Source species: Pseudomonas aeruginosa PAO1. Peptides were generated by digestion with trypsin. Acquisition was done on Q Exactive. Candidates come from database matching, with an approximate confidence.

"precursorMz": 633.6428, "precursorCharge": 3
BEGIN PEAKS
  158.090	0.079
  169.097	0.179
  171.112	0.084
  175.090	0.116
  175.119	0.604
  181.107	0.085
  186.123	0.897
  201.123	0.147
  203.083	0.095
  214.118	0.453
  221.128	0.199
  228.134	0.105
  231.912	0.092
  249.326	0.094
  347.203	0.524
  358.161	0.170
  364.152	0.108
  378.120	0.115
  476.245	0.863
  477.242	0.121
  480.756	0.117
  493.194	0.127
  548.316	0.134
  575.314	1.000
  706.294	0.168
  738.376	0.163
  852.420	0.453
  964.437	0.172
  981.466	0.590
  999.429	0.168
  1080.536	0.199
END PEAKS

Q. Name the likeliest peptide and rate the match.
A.
#1 NVTFDELVENYVEATR: 0.99

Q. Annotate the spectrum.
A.
y5+ 575.314
a2+ 186.123
y4+ 476.245
y1+ 175.119
y8+ 981.466
y3+ 347.203
y7+ 852.420
b2+ 214.118
y9+ 1080.536
y8-NH3+ 964.437
DEL internal 358.161
y6+ 738.376
VT internal 201.123
TFDE internal 493.194
TFD internal 364.152
y1-NH3+ 158.090

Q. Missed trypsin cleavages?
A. There are none.